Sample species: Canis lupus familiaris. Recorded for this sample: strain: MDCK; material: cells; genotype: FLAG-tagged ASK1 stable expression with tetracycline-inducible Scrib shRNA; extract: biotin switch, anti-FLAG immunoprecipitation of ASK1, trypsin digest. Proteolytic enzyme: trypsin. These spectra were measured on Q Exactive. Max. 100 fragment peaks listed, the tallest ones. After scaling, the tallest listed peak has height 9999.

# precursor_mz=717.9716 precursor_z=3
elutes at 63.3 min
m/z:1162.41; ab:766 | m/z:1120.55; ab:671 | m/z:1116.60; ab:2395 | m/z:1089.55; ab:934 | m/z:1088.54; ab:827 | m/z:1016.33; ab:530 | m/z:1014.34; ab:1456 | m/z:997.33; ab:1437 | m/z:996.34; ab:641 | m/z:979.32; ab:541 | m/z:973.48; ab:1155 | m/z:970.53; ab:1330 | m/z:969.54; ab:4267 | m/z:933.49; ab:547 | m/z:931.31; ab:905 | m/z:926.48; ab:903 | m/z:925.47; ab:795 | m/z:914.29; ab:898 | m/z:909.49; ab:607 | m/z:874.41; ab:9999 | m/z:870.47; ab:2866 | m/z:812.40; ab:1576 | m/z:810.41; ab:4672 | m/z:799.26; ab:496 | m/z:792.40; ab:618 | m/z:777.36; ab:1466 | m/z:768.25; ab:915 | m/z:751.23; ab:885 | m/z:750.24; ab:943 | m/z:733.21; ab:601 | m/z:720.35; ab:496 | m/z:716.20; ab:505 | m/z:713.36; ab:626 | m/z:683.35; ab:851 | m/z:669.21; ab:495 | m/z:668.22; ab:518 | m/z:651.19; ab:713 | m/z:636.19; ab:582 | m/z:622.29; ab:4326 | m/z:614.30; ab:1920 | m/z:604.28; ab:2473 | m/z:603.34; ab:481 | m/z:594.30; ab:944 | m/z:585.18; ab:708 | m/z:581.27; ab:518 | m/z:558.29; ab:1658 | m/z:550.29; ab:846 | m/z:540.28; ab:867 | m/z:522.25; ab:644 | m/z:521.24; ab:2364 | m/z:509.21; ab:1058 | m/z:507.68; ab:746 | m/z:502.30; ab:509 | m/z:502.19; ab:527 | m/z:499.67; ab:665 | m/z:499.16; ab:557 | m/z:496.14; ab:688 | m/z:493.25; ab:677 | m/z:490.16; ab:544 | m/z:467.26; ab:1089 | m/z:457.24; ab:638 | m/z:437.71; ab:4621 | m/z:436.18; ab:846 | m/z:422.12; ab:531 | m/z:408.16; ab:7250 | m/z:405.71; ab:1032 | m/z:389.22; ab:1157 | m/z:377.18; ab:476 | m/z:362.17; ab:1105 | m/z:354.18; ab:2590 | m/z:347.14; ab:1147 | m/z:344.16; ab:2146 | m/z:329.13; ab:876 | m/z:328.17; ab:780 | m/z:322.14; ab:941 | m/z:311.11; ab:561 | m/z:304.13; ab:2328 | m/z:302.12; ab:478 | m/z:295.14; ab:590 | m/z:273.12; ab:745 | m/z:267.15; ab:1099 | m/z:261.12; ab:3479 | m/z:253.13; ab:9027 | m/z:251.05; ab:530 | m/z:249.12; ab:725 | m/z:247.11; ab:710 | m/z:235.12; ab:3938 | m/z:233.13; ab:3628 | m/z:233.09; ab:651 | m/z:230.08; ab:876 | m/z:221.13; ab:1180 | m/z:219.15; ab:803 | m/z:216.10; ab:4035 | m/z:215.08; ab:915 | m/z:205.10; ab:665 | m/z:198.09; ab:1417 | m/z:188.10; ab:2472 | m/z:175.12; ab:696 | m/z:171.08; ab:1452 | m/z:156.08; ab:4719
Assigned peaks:
ion	m/z
y(1)+	156.08
y(2)+	253.13
y(3)+	354.18
y(4)+	467.26
y(5)+	614.30
y(6)+	777.36
y(7)+	874.41
y(7)++	437.71
y(8)+	973.48
y(9)+	1120.55
b(2)+	216.10
b(3)+	347.14
b(4)+	496.14
b(7)+	768.25
b(8)+	931.31
y(2)-H2O+	235.12
y(6)-CH4SO+	713.36
y(7)-CH4SO+	810.41
y(7)-CH4SO++	405.71
y(8)-CH4SO+	909.49
b(2)-H2O+	198.09
b(3)-H2O+	329.13
b(6)-H2O+	636.19
b(7)-H2O+	750.24
b(7)-NH3+	751.23
b(8)-NH3+	914.29
b(9)-H2O+	1014.34
a(2)+	188.10
TGN internal	273.12
M[+15.9949]IT internal	362.17
PYM[+15.9949] internal	408.16
C[+45.9877]TGN internal	422.12
TGNY internal	436.18
PYM[+15.9949]I internal	521.24
PYM[+15.9949]IT internal	622.29
Peptide call: NTMC[+45.9877]TGNYTFVPYM[+15.9949]ITPH (prob. 0.90)
Observed mass: 2150.893 Da